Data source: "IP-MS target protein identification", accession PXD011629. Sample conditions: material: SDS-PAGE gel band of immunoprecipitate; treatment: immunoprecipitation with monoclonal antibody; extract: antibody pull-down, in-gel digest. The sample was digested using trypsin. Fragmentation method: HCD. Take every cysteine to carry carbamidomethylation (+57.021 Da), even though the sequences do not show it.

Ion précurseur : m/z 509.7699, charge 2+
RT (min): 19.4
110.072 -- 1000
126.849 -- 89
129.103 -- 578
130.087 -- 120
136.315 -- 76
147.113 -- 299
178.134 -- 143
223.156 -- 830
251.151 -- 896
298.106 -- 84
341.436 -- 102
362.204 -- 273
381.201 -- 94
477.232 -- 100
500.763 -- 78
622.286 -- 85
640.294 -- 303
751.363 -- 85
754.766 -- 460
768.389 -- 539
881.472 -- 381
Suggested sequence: HLKYDSQK, probability 0.99
Mods: none
Calculated monoisotopic mass: 1017.5243 Da
Matched intensity: 84%
Residues whose order the peaks leave open: S6-Q7
Fragment ions: y1+ (147.113), y3+ (362.204), y4+ (477.232), y5+ (640.294), y6+ (768.389), y7+ (881.472), b2+ (251.151), y1-H2O+ (129.103), y1-NH3+ (130.087), y5-H2O+ (622.286), y6-NH3+ (751.363), a2+ (223.156), parent-H2O++ (500.763), H immonium (110.072)